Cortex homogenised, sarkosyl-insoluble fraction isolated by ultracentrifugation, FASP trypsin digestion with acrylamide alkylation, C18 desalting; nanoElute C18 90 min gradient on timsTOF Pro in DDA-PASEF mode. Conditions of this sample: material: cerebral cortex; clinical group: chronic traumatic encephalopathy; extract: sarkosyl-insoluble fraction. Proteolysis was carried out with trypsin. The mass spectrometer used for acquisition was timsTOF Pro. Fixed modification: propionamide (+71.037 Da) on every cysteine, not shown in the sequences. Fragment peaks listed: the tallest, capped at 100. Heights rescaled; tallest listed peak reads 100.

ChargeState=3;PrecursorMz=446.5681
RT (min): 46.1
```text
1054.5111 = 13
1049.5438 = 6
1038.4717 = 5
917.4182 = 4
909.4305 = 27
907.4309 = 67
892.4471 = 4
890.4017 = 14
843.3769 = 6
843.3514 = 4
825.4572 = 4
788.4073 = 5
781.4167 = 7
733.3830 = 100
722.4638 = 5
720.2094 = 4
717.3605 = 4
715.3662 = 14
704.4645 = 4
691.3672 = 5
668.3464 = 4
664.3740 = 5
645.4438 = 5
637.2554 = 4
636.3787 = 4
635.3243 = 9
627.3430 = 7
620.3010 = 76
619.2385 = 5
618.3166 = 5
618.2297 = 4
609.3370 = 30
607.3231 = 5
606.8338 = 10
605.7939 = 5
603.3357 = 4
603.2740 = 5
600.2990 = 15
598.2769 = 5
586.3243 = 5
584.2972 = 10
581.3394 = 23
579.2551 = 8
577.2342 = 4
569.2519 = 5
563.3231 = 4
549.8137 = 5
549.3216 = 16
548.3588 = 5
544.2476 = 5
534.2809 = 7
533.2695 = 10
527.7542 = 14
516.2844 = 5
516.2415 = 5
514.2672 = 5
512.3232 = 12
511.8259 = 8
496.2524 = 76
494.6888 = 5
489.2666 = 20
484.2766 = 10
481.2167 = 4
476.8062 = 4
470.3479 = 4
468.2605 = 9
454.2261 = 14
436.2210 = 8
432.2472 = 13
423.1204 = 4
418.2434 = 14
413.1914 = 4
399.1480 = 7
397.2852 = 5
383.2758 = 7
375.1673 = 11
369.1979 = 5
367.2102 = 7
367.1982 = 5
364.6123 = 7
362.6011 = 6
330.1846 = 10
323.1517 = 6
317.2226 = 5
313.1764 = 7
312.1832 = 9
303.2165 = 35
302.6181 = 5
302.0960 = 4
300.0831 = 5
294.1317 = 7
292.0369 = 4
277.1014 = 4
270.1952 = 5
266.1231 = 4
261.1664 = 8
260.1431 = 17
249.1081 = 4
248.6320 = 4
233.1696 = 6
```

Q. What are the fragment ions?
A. 303.22 is y2 +KR, 418.24 is y3 +D, 533.27 is y4 +D, 620.30 is y5 +S, 733.38 is y6 +L, 367.20 is y6^2+, 907.43 is y7 +C, 454.23 is y7^2+, 1054.51 is y8 +F, 527.75 is y8^2+, 584.30 is y9^2+ +L, 516.24 is y4-NH3, 603.27 is y5-NH3, 715.37 is y6-H2O, 890.40 is y7-NH3

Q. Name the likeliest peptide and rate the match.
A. AVLFCLSDDKR
Estimated confidence: very high, 99%
Competing matches: none in contention

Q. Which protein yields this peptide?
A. Cofilin-2 (CFL2, Q9Y281), residues 35 to 45.

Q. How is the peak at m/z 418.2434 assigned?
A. The ion at m/z 418.2434 is y3, corresponding to the last 3 residues (DKR), charge 1+.

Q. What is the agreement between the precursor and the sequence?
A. theoretical_mz=446.5676; error=+1.2 ppm.

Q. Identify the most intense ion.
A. You are looking at y6 at m/z 733.3830, which corresponds to the last 6 residues (LSDDKR), charge 1+.